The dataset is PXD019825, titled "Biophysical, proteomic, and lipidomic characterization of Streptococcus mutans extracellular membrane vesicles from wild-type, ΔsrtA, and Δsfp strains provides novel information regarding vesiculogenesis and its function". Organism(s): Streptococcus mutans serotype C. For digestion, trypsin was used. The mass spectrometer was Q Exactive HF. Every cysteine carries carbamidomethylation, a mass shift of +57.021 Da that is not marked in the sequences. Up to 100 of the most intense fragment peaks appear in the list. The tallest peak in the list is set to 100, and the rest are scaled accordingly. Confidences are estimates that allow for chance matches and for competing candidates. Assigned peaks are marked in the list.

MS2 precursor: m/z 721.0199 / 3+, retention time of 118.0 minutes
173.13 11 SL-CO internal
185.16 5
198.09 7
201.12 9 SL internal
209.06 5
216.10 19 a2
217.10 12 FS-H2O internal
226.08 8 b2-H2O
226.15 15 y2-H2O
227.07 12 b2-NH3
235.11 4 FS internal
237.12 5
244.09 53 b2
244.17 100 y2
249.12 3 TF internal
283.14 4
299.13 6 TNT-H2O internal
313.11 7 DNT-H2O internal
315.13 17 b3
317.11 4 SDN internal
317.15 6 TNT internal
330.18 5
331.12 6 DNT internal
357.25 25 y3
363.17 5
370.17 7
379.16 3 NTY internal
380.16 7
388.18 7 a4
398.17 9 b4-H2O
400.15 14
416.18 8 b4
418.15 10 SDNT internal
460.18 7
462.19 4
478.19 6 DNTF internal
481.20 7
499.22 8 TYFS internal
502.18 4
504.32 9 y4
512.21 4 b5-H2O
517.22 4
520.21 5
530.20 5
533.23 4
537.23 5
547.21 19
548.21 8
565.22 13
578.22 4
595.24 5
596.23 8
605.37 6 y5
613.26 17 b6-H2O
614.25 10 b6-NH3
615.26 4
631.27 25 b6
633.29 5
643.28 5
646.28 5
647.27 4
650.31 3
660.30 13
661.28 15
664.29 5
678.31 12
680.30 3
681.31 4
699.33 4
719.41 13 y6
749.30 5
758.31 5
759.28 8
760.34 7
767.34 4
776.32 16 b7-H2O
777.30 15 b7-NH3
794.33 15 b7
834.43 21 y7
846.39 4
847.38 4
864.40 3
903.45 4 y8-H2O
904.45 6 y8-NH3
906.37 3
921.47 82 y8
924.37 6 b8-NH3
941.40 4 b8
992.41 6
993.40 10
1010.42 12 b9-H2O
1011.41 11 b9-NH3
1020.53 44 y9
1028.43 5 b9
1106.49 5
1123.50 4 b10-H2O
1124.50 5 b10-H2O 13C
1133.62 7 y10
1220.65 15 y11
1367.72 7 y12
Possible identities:
#1 DQATNTYFSLVSDNTFLPK (firm, 99%)
Modifications: none
Mass error: +0.2 ppm
Share of listed intensity explained: 70%
Backbone bonds with an ion: 15 of 18
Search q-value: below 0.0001
From protein: Glucosyltransferase-SI (gtfC, P13470)
Protein positions: 1064-1082
Organism: Streptococcus mutans
Observed mass: 2160.038 Da
Order not fixed by the main ion series: D1-Q2, N5-T6, P18-K19